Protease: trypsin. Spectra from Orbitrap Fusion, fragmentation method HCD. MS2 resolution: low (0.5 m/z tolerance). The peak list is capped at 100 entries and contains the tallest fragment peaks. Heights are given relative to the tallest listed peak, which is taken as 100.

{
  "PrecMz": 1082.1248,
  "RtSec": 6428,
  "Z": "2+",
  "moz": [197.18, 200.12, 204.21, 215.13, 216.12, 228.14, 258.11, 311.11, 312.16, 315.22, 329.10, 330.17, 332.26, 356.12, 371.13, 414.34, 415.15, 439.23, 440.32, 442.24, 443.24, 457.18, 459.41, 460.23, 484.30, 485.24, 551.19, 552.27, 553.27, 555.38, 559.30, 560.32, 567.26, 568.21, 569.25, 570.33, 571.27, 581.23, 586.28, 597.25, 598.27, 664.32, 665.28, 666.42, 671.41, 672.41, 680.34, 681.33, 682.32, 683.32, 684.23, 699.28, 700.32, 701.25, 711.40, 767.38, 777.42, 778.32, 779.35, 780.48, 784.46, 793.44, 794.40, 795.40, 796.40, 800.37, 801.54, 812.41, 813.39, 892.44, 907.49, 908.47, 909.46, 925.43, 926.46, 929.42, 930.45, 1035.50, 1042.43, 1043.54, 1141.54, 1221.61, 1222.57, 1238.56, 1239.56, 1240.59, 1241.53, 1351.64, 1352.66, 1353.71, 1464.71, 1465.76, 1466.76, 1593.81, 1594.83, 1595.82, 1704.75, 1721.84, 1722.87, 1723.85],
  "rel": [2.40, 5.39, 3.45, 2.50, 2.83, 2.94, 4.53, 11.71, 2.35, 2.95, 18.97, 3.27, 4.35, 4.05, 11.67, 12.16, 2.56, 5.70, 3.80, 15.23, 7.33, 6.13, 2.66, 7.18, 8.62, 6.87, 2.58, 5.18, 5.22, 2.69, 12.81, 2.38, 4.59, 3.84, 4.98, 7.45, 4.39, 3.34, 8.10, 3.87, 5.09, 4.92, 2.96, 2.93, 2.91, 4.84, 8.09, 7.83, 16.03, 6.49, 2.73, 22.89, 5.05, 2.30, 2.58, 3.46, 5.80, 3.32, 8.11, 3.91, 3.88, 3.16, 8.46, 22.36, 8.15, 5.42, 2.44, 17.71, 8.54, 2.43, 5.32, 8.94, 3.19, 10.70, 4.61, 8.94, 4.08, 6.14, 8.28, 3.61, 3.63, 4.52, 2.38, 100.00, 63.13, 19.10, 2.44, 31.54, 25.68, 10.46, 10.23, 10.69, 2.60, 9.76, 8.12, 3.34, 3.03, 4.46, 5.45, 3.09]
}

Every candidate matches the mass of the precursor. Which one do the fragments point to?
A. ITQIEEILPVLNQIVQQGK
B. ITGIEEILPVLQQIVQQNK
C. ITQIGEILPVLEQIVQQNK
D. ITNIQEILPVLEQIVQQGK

D, peptide ITNIQEILPVLEQIVQQGK.

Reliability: very strong
Fragment matches: y3 at 332.26, y4 at 460.23, y5 at 559.30, y6 at 672.41, y7 at 800.37, y8 at 929.42, y9 at 1042.43, y10 at 1141.54, y11 at 1238.56, y12 at 1351.64, y13 at 1464.71, y14 at 1593.81, y15 at 1721.84, b2 at 215.13, b3 at 329.10, b4 at 442.24, b5 at 570.33, b6 at 699.28, b7 at 812.41, b8 at 925.43, y11-NH3 at 1221.61, b2-H2O at 197.18, b3-H2O at 311.11, b5-H2O at 552.27, b5-NH3 at 553.27, b6-NH3 at 682.32, b7-H2O at 794.40, b7-NH3 at 795.40, b8-H2O at 907.49, b8-NH3 at 908.47, a4 at 414.34, a7 at 784.46, y5+i at 560.32, b6-NH3+i at 683.32, b6+i at 700.32, b7-NH3+i at 796.40, y7+i at 801.54, b7+i at 813.39, b8-NH3+i at 909.46, b8+i at 926.46, y8+i at 930.45, y9+i at 1043.54, y11-NH3+i at 1222.57, y11+i at 1239.56, y12+i at 1352.66, y13+i at 1465.76, y14+i at 1594.83, y15+i at 1722.87